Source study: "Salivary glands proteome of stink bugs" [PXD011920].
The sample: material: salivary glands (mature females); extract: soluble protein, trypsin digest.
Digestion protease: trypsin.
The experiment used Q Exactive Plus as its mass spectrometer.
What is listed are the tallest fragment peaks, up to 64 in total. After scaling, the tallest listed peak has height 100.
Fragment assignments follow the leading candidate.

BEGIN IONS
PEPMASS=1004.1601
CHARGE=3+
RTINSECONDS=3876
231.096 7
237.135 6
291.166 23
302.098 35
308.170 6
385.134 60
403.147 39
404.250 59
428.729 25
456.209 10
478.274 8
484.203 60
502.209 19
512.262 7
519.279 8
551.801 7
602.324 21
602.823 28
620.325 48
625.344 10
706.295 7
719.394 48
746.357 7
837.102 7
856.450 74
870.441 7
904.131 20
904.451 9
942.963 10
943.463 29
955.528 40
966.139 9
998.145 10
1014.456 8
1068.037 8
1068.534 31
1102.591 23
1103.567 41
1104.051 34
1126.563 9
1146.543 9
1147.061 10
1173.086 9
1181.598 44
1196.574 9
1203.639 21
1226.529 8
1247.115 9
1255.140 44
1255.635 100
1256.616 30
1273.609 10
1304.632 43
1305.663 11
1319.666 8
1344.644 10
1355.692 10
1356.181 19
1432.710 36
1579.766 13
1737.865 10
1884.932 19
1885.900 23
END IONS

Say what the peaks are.
- y3, 291.166
- y4, 404.250
- y5, 519.279
- y6, 620.325
- y7, 719.394
- y8, 856.450
- y8²⁺, 428.729
- y9, 955.528
- y10, 1102.591
- y10²⁺, 551.801
- y11, 1203.639
- y11²⁺, 602.324
- y13, 1432.710
- y14, 1579.766
- y16, 1737.865
- y17, 1884.932
- y17²⁺, 942.963
- y19²⁺, 1068.037
- y20²⁺, 1103.567
- y22²⁺, 1181.598
- y23²⁺, 1255.140
- b3, 302.098
- b4, 403.147
- b5, 502.209
- b7, 706.295
- b11, 1126.563
- b12, 1273.609
- b13, 1344.644
- b21²⁺, 1146.543
- y22-NH3²⁺, 1173.086
- b4-H2O, 385.134
- b5-H2O, 484.203
- b12-H2O, 1255.635
- p-H2O³⁺, 998.145
- internal ET, 231.096
- internal VH, 237.135
- internal VAH, 308.170
- y11²⁺ iso1, 602.823

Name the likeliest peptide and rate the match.
DGETVFGVAHIFASFNDTFVHVTDLSGK (99%)

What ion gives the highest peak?
Peak m/z 1255.635 -> b12-H2O: the first 12 residues (DGETVFGVAHIF), charge 1+ after loss of water.

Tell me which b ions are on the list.
b3, b4, b5, b7, b11, b12, b13 and b21.

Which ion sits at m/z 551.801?
What appears at m/z 551.801 is y10²⁺, namely the last 10 residues (FVHVTDLSGK), charge 2+.